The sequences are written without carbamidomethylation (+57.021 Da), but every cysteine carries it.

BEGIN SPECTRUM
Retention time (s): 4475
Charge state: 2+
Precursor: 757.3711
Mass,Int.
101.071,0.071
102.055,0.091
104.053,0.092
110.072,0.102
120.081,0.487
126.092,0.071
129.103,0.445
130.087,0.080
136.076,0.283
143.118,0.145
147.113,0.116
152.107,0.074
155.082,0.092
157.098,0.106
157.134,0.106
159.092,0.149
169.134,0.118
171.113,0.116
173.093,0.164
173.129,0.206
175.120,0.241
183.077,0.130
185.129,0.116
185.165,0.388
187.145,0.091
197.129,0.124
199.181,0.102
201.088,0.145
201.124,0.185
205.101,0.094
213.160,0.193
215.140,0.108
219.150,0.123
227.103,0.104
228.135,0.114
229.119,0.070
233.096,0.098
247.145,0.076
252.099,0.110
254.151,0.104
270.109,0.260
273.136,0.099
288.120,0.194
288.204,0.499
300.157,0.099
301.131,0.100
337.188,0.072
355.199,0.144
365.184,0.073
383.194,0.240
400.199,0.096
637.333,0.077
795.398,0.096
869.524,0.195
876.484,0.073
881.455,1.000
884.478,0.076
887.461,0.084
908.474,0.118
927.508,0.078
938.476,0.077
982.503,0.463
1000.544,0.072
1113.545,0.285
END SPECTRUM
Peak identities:
881.455  y7
288.204  y2
120.081  imm. F
982.503  y8
1113.545  y9
270.109  b3-H2O
175.120  y1
383.194  b4-H2O
173.129  int SL-CO
288.120  b3
201.124  int SL
173.093  a2
201.088  b2
183.077  b2-H2O
233.096  int MT
205.101  int MT-CO
104.053  imm. M
102.055  a1
637.333  y5
229.119  int DI
Sequences that fit:
* EASLMTPFFSDIR, 0.99
Elemental formula: C68H104N16O21S
Error: -0.4 ppm
Intensity explained: 48%
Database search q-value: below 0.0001
Neutral mass: 1512.728 Da

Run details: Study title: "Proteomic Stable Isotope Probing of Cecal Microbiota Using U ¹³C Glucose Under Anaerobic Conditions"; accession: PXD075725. Sample details: organism: mouse cecal microbiota; treatment: 100% U-13C glucose labelling; medium: deoxygenated M9 medium with 0.3 g/L sodium thioglycolate; setting: anaerobic incubation. The enzyme used for digestion was trypsin. Run on Orbitrap Fusion Lumos, fragmented with HCD.